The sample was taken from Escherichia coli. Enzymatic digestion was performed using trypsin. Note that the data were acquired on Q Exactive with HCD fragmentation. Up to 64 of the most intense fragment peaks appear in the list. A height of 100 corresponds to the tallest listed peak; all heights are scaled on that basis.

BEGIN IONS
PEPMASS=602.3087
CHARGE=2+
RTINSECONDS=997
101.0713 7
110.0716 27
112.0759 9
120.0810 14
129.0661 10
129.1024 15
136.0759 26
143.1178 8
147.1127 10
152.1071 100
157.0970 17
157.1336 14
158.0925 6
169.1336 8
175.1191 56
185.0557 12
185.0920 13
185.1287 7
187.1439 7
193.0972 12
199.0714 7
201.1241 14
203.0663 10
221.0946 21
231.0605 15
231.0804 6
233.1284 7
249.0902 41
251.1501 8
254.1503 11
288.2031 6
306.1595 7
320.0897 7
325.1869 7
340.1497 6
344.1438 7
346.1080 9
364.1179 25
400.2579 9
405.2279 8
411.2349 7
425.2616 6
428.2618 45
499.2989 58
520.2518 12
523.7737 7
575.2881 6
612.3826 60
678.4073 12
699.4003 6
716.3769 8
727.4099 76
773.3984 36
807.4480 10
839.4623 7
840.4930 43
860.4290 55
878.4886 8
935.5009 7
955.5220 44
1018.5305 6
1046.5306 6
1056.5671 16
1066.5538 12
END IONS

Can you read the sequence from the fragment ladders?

With a charge of 2+, the precursor at m/z 602.3087 amounts to 1202.603 Da as a neutral molecule.

y series, read from the C-terminus, starting from water plus a proton (19.018):
y1 175.1191: +156.1013 = R
y3 428.2618: +253.1427 = possibly P + R (order not shown)
y4 499.2989: +71.0371 = A
y5 612.3826: +113.0837 = L/I
y6 727.4099: +115.0273 = D
y7 840.4930: +113.0831 = L/I
y8 955.5220: +115.0290 = D
y9 1056.5671: +101.0451 = T
Delta mass, final y ion to intact peptide (MH+): 147.04 = M(+15.99)

b series, read from the N-terminus, starting from a proton (1.007):
b2 249.0902: +248.0829 = possibly M(+15.99) + T (order not shown)
b3 364.1179: +115.0277 = D

Partial sequence: M(ox)TDLDLA{253.1427}R. L is written for L/I.

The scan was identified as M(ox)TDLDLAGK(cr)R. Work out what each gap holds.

GK(cr) weighs 253.143, for the gap of 253.1427.
Its calculated mass is 1202.597 Da, and the precursor gives 1202.603.

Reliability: very strong, 99%
Fragment assignments: 727.4099 (y6), 612.3826 (y5), 499.2989 (y4), 175.1191 (y1), 428.2618 (y3), 955.5220 (y8), 840.4930 (y7), 249.0902 (b2), 364.1179 (b3), 221.0946 (a2), 1056.5671 (y9), 157.1336 (int(LA-28)), 185.0920 (b2-64), 254.1503 (int(GK(cr))), 129.0661 (int(AG)), 346.1080 (b3-18), 185.1287 (int(LA)), 344.1438 (int(DLD)), 411.2349 (y3-17), 101.0713 (int(AG-28)), 325.1869 (int(AGK(cr))), 231.0804 (b2-18), 158.0925 (y1-17)